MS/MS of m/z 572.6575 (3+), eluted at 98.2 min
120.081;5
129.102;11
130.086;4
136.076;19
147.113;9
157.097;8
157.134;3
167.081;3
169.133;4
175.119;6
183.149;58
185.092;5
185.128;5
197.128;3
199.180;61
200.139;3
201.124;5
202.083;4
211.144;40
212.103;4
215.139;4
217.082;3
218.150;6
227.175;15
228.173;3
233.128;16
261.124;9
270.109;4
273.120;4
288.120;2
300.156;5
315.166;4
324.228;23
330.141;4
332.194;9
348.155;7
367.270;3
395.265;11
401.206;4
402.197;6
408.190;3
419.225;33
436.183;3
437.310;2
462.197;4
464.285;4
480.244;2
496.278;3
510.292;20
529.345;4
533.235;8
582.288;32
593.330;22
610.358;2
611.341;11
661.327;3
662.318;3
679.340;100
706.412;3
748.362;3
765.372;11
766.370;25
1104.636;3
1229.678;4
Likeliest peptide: LLPILADTLSPYSNAK
Confidence: 0.99
Other contenders: none
Modifications: none; Theoretical neutral mass: 1714.9505 Da; Precursor mass error: +0.1 ppm; Explained intensity: 87%; Bond coverage: 10 of 15; Precursor neutral mass: 1714.951 Da; Residues whose order the peaks leave open: L5-L9
Ions assigned:
120.081;5 n/a
129.102;11 y1-H2O+
130.086;4 y1-NH3+
136.076;19 imm(Y)
147.113;9 y1+
157.097;8 internal SP-CO
157.134;3 internal LA-CO
167.081;3 internal SP-H2O
169.133;4 n/a
175.119;6 n/a
183.149;58 internal LP-CO
185.092;5 internal SP
185.128;5 internal LA
197.128;3 internal TL-H2O
199.180;61 a2+
200.139;3 y2-H2O+
201.124;5 y2-NH3+
202.083;4 internal SN
211.144;40 internal LP
212.103;4 n/a
215.139;4 internal TL
217.082;3 internal DT
218.150;6 y2+
227.175;15 b2+
228.173;3 n/a
233.128;16 internal PY-CO
261.124;9 internal PY
270.109;4 internal ADT-H2O
273.120;4 internal SNA
288.120;2 internal ADT
300.156;5 internal LAD
315.166;4 y3-NH3+
324.228;23 b3+
330.141;4 n/a
332.194;9 y3+
348.155;7 internal SPY
367.270;3 n/a
395.265;11 internal PILA
401.206;4 n/a
402.197;6 y4-NH3+
408.190;3 n/a
419.225;33 y4+
436.183;3 internal YSNA
437.310;2 b4+
462.197;4 internal PYSN
464.285;4 n/a
480.244;2 n/a
496.278;3 n/a
510.292;20 internal PILAD
529.345;4 n/a
533.235;8 internal PYSNA
582.288;32 y5+
593.330;22 n/a
610.358;2 n/a
611.341;11 internal PILADT
661.327;3 y6-H2O+
662.318;3 y6-NH3+
679.340;100 y6+
706.412;3 n/a
748.362;3 y7-H2O+
765.372;11 n/a
766.370;25 y7+
1104.636;3 n/a
1229.678;4 n/a

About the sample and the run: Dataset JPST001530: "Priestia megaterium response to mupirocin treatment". Sample species: Priestia megaterium NBRC 15308 = ATCC 14581. The study examines the expression of two isoleucyl-tRNA synthetase genes (ileS1, constitutive; ileS2, stress-induced and conferring mupirocin resistance) in Priestia megaterium. Cells were grown under control conditions and with mupirocin, and their proteomes were analysed. Conditions of this sample: strain: NBRC 15308 (ATCC 14581). Digestion protease: trypsin. The experiment used Q Exactive as its mass spectrometer.